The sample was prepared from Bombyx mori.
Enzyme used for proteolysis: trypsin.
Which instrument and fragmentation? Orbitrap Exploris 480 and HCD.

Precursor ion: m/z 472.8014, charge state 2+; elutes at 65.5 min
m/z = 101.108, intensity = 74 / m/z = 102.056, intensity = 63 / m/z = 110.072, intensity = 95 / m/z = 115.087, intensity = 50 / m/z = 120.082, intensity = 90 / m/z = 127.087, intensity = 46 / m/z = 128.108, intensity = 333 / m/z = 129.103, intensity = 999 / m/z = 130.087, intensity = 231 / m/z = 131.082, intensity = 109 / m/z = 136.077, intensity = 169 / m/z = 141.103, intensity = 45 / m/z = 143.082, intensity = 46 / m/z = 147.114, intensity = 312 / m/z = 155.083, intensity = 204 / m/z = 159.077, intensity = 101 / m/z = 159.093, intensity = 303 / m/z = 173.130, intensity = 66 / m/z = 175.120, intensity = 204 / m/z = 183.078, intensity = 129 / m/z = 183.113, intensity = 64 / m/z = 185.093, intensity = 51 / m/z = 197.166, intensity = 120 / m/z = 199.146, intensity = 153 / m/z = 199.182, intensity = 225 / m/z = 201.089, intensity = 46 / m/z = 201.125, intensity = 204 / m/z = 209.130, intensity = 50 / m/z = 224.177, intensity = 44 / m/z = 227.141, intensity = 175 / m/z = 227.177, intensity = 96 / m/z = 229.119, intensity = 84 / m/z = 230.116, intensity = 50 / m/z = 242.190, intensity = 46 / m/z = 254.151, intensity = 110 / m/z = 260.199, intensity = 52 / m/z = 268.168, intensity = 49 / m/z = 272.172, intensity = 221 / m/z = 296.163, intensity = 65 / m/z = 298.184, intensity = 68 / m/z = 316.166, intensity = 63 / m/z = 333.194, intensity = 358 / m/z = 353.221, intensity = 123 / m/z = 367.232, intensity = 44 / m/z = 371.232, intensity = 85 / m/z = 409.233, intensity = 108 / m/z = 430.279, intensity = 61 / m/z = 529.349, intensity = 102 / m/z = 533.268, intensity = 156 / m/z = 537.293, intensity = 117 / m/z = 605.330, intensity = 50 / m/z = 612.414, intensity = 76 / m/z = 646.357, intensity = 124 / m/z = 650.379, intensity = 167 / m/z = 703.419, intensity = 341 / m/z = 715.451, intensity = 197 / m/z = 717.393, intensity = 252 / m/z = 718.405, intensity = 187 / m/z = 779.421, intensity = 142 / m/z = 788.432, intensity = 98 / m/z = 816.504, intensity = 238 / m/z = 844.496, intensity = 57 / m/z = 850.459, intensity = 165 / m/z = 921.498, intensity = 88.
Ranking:
#1 KLGITVWK (confidence 99%)
Modified residues: none | Intensity explained: 35% | Cleavages seen: 4 of 7 | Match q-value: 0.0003 | Neutral mass: 943.588 Da
What each peak is: a1 = 101.108 | y1-18 = 129.103 | y1-17 = 130.087 | y1 = 147.114 | immonium W = 159.093 | b2-18 = 224.177 | b2 = 242.190 | y2-17 = 316.166 | y2 = 333.194 | GITV internal = 371.232 | b6 = 612.414 | y6 = 703.419 | y7 = 816.504